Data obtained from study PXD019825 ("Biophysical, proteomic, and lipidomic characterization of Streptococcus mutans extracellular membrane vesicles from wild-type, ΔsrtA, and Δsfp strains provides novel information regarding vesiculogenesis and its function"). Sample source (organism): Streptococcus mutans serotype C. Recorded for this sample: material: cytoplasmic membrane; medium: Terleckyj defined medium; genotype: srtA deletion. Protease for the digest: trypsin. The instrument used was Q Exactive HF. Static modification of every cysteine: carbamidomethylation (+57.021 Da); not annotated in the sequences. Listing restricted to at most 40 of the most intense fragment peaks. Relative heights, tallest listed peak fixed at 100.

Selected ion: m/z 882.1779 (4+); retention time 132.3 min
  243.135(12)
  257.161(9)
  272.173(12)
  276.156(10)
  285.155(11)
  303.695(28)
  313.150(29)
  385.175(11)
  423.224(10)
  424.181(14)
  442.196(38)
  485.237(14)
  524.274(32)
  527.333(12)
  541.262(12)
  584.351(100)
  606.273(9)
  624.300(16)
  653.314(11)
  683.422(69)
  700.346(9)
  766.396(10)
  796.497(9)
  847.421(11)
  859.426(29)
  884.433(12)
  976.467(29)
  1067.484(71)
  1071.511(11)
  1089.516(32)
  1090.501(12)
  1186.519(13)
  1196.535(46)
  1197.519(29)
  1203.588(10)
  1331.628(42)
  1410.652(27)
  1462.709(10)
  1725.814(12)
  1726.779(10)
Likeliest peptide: AGGVAEFQVTELEMIPQSEVTLEGEDLETFEK [0.90]
Modifications: none
Chemical formula: C154H241N35O57S
Theoretical neutral mass: 3524.6756 Da
Intensity explained: 54%
Source protein: Probable transcriptional regulatory protein SMU_1789c (SMU_1789c, Q8DSJ4)
Residues: 186-217
Organism: Streptococcus mutans
Measured neutral mass: 3524.682 Da
Labelled peaks:
y2 276.156
y3 423.224
y4 524.274
y5 653.314
y6 766.396
y9 1067.484
y10 1196.535
y12 1410.652
y15 1725.814
b4 285.155
b6 485.237
b9 859.426
b11 1089.516
b13 1331.628
b14 1462.709
b11-H2O 1071.511
a4 257.161
internal EL 243.135
internal PQS 313.150
internal PQSE 442.196
internal PQSEV 541.262